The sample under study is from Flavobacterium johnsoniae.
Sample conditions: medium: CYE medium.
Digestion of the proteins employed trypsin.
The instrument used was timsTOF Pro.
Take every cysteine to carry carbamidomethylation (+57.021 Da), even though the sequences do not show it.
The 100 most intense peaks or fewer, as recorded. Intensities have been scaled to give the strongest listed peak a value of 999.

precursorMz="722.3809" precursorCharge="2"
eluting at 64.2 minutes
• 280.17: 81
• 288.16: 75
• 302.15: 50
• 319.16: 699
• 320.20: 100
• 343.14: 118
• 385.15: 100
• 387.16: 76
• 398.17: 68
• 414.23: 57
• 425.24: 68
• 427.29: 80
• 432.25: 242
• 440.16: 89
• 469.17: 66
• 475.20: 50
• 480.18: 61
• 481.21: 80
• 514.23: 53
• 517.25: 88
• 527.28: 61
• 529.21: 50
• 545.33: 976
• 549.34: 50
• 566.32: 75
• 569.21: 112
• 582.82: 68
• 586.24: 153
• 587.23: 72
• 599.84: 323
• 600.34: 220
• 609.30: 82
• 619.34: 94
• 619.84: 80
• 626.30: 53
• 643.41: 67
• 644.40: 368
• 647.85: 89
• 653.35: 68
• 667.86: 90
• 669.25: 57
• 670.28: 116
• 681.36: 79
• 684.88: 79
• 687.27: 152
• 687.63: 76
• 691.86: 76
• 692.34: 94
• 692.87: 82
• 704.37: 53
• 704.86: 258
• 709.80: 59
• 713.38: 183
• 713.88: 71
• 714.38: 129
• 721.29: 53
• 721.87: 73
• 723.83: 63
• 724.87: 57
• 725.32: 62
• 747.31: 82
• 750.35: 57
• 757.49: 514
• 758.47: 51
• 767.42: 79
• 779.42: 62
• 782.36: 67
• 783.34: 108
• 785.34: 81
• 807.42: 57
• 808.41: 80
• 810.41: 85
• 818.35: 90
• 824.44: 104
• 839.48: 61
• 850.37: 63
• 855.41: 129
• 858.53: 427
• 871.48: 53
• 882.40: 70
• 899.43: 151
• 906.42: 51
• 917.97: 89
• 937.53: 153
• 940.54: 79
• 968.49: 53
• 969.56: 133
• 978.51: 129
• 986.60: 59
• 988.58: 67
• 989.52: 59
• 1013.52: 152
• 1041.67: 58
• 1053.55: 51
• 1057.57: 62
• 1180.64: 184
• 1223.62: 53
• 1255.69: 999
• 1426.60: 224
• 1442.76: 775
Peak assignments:
319.16  y3
432.25  y4
545.33  y5
644.40  y6
757.49  y7
858.53  y8
599.84  y11^2+
1255.69  y12
343.14  b4
899.43  b9
414.23  y4-H2O
969.56  y9-NH3
1180.64  y11-H2O
619.34  y12-H2O^2+
440.16  b5-H2O
569.21  b6-NH3
783.34  b8-NH3
882.40  b9-NH3
713.38  parent-H2O^2+
398.17  internal-GPDQ
427.29  internal-TLVL
600.34  y11^2+ isotope
619.84  y12-H2O^2+ isotope
713.88  parent-H2O^2+ isotope
Hits:
1) GMGPDQTLVLIN[+0.9840]GK, probability 95%
Elemental formula: C62H106N16O21S
Precursor mass error: +2.3 ppm